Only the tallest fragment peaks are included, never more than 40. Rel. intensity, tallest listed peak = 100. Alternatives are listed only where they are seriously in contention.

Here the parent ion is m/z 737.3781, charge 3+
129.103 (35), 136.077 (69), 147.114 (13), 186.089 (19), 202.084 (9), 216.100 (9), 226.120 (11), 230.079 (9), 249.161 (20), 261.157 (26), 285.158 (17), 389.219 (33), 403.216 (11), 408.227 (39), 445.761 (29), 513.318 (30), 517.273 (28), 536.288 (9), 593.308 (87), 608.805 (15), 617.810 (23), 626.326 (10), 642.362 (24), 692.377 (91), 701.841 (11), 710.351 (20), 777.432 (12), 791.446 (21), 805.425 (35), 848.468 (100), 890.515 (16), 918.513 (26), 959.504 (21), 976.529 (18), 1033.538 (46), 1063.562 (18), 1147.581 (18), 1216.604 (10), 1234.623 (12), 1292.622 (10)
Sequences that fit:
  RKLDEYLDNSQGVVGQFNK (99%)
Modified residues: none; Theoretical neutral mass: 2209.1127 Da; Precursor mass error: -0.1 ppm; Explained intensity: 90%; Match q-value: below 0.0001; Neutral mass: 2209.112 Da
Fragment annotation: y(8) at 848.468; y(6) at 692.377; y(5) at 593.308; immonium Y at 136.077; b(8) at 1033.538; y(3) at 408.227; b(6) at 805.425; y(1)-18 at 129.103; b(4) at 513.318; b(8)(2+) at 517.273; y(2) at 261.157; b(7) at 918.513; b(5) at 642.362; b(10)(2+) at 617.810; y(7) at 791.446; y(9)-17 at 959.504; b(12)(2+) at 710.351; internal QG at 186.089; y(10) at 1063.562; b(9) at 1147.581; y(9) at 976.529; internal QGV at 285.158; a(7) at 890.515; b(10)-18(2+) at 608.805; y(1) at 147.114; a(6) at 777.432; b(10) at 1234.623; b(6)(2+) at 403.216; b(12)-17(2+) at 701.841; y(12) at 1292.622; b(10)-18 at 1216.604; internal NS at 202.084; internal DN at 230.079; internal SQ at 216.100; y(4) at 536.288

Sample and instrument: enzyme=trypsin. Instrument: Orbitrap Exploris 480 (fragmentation by HCD).